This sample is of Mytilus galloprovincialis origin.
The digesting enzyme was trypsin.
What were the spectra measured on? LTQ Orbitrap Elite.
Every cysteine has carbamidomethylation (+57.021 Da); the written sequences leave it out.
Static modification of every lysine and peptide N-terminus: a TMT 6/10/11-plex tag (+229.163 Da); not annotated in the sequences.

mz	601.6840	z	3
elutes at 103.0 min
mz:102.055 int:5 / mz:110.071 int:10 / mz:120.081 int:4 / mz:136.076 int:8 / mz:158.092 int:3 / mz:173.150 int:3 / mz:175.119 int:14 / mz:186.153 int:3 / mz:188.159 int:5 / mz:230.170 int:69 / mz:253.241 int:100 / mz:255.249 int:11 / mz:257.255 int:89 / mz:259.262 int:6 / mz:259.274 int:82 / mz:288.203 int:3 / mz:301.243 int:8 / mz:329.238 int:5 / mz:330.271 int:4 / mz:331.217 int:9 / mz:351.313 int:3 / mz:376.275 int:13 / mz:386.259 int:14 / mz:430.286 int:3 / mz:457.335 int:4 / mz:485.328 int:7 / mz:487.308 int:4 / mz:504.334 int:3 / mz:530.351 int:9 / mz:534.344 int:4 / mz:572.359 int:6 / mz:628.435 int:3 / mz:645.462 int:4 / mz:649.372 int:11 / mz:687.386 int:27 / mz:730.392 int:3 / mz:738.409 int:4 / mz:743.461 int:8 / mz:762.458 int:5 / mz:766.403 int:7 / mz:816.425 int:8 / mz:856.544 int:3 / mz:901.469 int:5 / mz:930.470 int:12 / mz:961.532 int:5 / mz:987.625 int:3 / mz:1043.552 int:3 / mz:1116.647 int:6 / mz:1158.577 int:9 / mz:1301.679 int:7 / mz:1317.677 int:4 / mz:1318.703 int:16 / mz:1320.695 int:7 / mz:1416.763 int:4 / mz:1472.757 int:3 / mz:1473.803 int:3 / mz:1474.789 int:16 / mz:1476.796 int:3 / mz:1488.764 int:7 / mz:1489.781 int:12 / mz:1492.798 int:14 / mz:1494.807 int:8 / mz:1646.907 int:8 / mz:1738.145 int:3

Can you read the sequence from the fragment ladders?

The uncharged mass of the precursor at m/z 601.6840 (3+) is 1802.030 Da.

y ladder from the C-terminus, baseline water + proton = 19.018:
y1 175.119: +156.101 = R
y2 288.203: +113.084 = L/I
y3 645.462: +357.259 = K(+229.16)
y(n) 987.625: +342.163 = tentatively R + W, order unknown
MH+ - last y ion: 815.41 = an unresolved gap

The b ions, taken from the N-terminus, build up from a proton (1.007):
b1 329.238: +328.231 = V with the terminal +229.16
b2 386.259: +57.021 = G
b3 485.328: +99.069 = V
b4 572.359: +87.031 = S
b5 687.386: +115.027 = D
b6 816.425: +129.039 = E
b7 930.470: +114.045 = N
b8 1043.552: +113.082 = L/I
b9 1158.577: +115.025 = D
The whole peptide (MH+ - H2O) lies 626.45 above the last b ion, matching an unresolved gap

Matched to VGVSDENLDKLR, 1802.030 Da calc. The mass differences alone cannot distinguish L from I.

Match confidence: almost certain
Interpreted peaks: immonium E 102.055; y1-NH3+ 158.092; y1+ 175.119; whole tag 230.170; y2+ 288.203; a1+ 301.243; b1+ 329.238; b2+ 386.259; a3+ 457.335; b3+ 485.328; b4+ 572.359; y3-NH3+ 628.435; y3+ 645.462; b5+ 687.386; y4-NH3+ 743.461; b6+ 816.425; y5-NH3+ 856.544; b7+ 930.470; y6+ 987.625; b8+ 1043.552; y7+ 1116.647; b9+ 1158.577; y9-NH3+ 1301.679; y9+ 1318.703; y11+ 1474.789